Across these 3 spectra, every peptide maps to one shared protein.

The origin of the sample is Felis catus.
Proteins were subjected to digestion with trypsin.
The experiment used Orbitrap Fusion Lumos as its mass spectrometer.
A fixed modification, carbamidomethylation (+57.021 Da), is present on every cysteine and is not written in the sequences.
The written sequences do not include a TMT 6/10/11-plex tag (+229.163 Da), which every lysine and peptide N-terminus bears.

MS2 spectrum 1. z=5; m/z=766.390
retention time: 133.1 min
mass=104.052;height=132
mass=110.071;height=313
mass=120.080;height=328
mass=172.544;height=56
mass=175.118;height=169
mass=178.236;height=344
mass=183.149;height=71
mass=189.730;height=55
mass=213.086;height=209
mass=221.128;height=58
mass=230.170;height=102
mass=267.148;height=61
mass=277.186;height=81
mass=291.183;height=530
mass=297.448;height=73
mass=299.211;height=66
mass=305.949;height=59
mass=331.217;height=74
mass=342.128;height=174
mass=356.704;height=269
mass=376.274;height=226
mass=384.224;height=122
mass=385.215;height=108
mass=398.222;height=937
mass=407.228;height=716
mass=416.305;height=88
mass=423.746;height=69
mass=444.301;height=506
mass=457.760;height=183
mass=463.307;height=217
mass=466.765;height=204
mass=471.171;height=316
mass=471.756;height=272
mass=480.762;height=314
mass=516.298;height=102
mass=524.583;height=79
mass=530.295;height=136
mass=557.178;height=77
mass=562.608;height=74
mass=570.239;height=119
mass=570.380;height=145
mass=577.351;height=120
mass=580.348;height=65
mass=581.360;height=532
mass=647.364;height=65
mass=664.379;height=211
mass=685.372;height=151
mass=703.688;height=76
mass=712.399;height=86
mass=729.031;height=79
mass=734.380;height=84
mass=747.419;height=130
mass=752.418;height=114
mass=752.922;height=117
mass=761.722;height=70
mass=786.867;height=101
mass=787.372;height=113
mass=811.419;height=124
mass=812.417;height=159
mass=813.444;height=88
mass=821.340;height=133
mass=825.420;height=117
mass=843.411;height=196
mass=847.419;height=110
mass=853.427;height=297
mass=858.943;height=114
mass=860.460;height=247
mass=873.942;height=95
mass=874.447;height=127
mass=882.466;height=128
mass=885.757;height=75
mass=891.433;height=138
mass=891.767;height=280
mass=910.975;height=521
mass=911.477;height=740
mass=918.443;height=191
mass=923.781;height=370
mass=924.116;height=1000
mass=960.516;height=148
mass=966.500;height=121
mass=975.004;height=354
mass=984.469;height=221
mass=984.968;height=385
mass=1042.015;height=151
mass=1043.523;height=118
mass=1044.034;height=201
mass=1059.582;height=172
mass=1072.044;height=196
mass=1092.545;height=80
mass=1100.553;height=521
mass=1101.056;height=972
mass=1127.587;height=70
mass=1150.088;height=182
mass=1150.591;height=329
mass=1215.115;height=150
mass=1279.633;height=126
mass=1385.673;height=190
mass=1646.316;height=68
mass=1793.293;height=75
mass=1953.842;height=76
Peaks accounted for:
175.118 → y1 +R
860.460 → y7
752.418 → y12²⁺
882.466 → y14²⁺ +ME
910.975 → y15²⁺ +G
975.004 → y16²⁺ +Q
1072.044 → y18²⁺ +GH
1100.553 → y19²⁺ +G
1150.088 → y20²⁺ +V
891.433 → y23³⁺ +DEE
923.781 → y24³⁺ +P
331.217 → b1 +T
444.301 → b2 +I
581.360 → b3 +H
291.183 → b3²⁺
712.399 → b4 +M
356.704 → b4²⁺
813.444 → b5 +T
407.228 → b5²⁺
960.516 → b6 +F
480.762 → b6²⁺
1059.582 → b7 +V
530.295 → b7²⁺
1127.587 → y9-NH3
966.500 → y16-NH3²⁺
398.222 → b5-H2O²⁺
471.756 → b6-H2O²⁺
416.305 → a2
213.086 → internal PD
342.128 → internal PDE
471.171 → internal PDEE
570.239 → internal PDEEV
104.052 → imm M
110.071 → imm H
120.080 → imm F
230.170 → intact tag
752.922 → y12²⁺ iso1
891.767 → y23³⁺ iso1
911.477 → y15²⁺ iso1
924.116 → y24³⁺ iso1
1101.056 → y19²⁺ iso1
1150.591 → y20²⁺ iso1
Best match: TIHMTFVPDEEVGGHQGMELFVQRPEFQALR
Confidence in the match: 99%

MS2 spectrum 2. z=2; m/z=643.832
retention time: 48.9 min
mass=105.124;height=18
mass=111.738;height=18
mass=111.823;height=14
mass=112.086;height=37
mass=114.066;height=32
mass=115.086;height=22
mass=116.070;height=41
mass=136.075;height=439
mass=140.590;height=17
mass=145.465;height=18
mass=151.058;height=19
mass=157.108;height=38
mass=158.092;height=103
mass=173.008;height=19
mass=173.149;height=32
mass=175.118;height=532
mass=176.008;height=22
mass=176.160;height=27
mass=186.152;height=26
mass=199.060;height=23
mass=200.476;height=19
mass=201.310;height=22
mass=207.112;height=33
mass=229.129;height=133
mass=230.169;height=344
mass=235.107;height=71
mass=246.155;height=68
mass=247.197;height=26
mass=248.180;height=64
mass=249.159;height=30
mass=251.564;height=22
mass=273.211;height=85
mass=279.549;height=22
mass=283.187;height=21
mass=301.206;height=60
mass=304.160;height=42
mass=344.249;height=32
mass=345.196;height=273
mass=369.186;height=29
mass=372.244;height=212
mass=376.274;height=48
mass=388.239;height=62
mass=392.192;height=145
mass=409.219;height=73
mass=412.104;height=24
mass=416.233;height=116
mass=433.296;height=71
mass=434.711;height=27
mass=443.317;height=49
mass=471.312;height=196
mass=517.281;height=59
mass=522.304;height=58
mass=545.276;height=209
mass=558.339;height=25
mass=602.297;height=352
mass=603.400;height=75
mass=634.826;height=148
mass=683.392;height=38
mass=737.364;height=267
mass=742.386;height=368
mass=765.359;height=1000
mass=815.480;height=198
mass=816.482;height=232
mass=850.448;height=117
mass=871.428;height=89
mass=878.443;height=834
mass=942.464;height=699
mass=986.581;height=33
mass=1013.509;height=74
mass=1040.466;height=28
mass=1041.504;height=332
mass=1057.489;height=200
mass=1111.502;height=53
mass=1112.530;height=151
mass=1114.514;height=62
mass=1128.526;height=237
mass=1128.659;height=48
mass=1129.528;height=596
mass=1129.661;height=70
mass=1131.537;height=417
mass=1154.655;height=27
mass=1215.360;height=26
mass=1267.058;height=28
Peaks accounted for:
175.118 → y1 +R
246.155 → y2 +A
409.219 → y3 +Y
522.304 → y4 +I
742.386 → y6 +GY
871.428 → y7 +E
942.464 → y8 +A
345.196 → b1 +D
416.233 → b2 +A
545.276 → b3 +E
602.297 → b4 +G
765.359 → b5 +Y
878.443 → b6 +I
1041.504 → b7 +Y
157.108 → y1-H2O
158.092 → y1-NH3
229.129 → y2-NH3
392.192 → y3-NH3
388.239 → a2
517.281 → a3
737.364 → a5
850.448 → a6
1013.509 → a7
634.826 → precursor-H2O²⁺
207.112 → internal YA-CO
235.107 → internal YA
112.086 → imm R-NH3
136.075 → imm Y
230.169 → intact tag
Best match: DAEGYIYAR
Confidence in the match: 99%
Another precursor seems to contribute: AAVPDAVGK (2+, m/z 643.40): b2 372.244, y1 376.274, y2 433.296, b3 471.312, y4 603.400, b5 683.392, y6 815.480

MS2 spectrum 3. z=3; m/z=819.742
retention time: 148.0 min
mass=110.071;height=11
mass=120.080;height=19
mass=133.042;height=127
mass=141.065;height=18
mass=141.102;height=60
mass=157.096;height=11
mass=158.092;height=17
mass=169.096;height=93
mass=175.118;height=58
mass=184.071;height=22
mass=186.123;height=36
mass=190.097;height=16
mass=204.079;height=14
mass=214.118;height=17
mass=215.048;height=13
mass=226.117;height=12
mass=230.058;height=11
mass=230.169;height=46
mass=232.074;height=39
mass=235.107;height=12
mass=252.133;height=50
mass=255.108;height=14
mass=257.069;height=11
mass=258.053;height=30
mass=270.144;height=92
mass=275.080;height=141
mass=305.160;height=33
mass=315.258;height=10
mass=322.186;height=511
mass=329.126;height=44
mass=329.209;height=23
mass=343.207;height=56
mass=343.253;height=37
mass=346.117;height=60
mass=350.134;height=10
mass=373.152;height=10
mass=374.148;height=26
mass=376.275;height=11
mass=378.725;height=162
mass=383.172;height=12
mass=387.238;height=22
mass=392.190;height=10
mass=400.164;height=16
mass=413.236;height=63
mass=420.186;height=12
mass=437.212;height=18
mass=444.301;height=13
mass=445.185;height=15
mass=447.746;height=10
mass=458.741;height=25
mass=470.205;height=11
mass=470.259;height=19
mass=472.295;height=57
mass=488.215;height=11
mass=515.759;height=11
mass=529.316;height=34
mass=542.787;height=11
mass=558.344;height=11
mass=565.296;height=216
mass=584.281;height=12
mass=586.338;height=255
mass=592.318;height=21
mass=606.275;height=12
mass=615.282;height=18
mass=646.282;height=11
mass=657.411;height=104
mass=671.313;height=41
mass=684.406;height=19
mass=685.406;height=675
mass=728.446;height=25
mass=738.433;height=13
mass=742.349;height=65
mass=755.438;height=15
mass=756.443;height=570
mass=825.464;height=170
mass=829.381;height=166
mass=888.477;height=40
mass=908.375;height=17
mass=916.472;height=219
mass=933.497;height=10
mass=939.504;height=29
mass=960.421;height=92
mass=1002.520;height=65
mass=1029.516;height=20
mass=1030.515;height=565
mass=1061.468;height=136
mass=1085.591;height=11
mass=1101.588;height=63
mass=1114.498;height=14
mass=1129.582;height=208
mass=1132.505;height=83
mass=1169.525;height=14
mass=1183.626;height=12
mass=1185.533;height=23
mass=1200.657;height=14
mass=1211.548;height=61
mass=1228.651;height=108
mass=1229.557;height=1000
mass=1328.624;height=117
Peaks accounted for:
175.118 → y1 +R
322.186 → y2 +F
437.212 → y3 +D
584.281 → y4 +F
671.313 → y5 +S
742.349 → y6 +A
829.381 → y7 +S
960.421 → y8 +M
1061.468 → y9 +T
1132.505 → y10 +A
1229.557 → y11 +P
615.282 → y11²⁺
1328.624 → y12 +V
343.253 → b1 +L
472.295 → b2 +E
529.316 → b3 +G
586.338 → b4 +G
685.406 → b5 +V
756.443 → b6 +A
916.472 → b7 +C
1030.515 → b8 +N
1129.582 → b9 +V
1228.651 → b10 +V
158.092 → y1-NH3
305.160 → y2-NH3
420.186 → y3-NH3
1114.498 → y10-H2O
1211.548 → y11-H2O
606.275 → y11-H2O²⁺
738.433 → b6-H2O
315.258 → a1
444.301 → a2
558.344 → a4
657.411 → a5
728.446 → a6
888.477 → a7
1002.520 → a8
1101.588 → a9
1200.657 → a10
141.102 → internal PA-CO
157.096 → internal GV
169.096 → internal PA
186.123 → internal NV-CO
204.079 → internal AC-CO
214.118 → internal NV
232.074 → internal AC
235.107 → internal SF
252.133 → internal PAT-H2O
270.144 → internal PAT
275.080 → internal CN
346.117 → internal ACN
350.134 → internal SFD
374.148 → internal CNV
445.185 → internal VACN
488.215 → internal PATMS
120.080 → imm F
133.042 → imm C(cam)
230.169 → intact tag
Best match: LEGGVACNVVPATMSASFDFR
Confidence in the match: 99%

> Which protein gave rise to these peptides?
N-acyl-aliphatic-L-amino acid amidohydrolase (GFUS, A0ABI8A0W7).

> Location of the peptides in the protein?
DAEGYIYAR (151-159), TIHMTFVPDEEVGGHQGMELFVQRPEFQALR (188-218), LEGGVACNVVPATMSASFDFR (306-326).

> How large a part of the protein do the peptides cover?
Sequence coverage is 13% (61 of 458 residues).